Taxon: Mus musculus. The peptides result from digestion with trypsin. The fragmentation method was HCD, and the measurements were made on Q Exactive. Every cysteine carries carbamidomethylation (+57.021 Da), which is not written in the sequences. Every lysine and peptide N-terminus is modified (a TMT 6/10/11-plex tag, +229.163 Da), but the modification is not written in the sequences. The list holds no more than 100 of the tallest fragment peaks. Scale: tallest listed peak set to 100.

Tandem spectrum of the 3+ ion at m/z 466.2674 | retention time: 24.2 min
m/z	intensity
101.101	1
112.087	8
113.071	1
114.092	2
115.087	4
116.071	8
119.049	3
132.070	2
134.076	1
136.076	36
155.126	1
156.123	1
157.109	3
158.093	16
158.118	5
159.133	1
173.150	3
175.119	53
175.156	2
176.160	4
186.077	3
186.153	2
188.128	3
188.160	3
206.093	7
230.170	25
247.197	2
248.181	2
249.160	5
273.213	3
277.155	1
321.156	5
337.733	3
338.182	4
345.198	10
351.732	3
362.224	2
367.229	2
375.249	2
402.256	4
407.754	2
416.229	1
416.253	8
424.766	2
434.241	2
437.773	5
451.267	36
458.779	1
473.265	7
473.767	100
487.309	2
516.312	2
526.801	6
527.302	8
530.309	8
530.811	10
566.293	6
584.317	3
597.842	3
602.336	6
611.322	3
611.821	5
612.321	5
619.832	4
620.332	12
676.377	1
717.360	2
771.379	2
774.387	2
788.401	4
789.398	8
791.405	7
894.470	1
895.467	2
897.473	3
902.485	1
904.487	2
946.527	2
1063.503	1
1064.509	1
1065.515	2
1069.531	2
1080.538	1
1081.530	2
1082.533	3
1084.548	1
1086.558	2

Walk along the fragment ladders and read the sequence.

Precursor (3+) at m/z 466.2674: neutral mass 1395.780 Da.

y-ion series, C-terminus onward, starting at 19.018 (water plus a proton):
y1 175.119: +156.101 = R
y2 338.182: +163.063 = Y
y3 451.267: +113.085 = L/I
y4 566.293: +115.026 = D
How far from the last y ion to MH+? 830.49 = an unread stretch

b ions, from the N-terminus, starting at a proton (1.007):
b1 345.198: +344.191 = D with the terminal +229.16
b 946.527: +601.329 = an unread stretch
Interval from the last b ion to the full peptide (MH+ less H2O): 432.25 = an unread stretch

Between the cleavages of b 345.198 and y 566.293, by the precursor mass: 486.30 = a mass that would fit E + K(+229.16)

Putting the steps together: D[gap 486.30]DLYR. This is not a full sequence. Read L as L or I.

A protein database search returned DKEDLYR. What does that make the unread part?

K(+229.16)E accounts for the 486.30 gap (calc. 486.300).
Calculated mass 1395.776 Da; observed 1395.780 Da.

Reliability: confident
Ions assigned: 112.087 = R-17 immonium, 136.076 = Y immonium, 157.109 = y1-18, 158.093 = y1-17, 175.119 = y1, 230.170 = cleaved tag, 249.160 = int LY-28, 277.155 = int LY, 321.156 = y2-17, 338.182 = y2, 345.198 = b1, 351.732 = b2^2+, 416.253 = b3^2+, 434.241 = y3-17, 451.267 = y3, 473.767 = b4^2+, 487.309 = int KE, 526.801 = y6^2+, 527.302 = y6^2+ 13C, 530.309 = b5^2+, 530.811 = b5^2+ 13C, 566.293 = y4, 602.336 = int KED, 946.527 = b4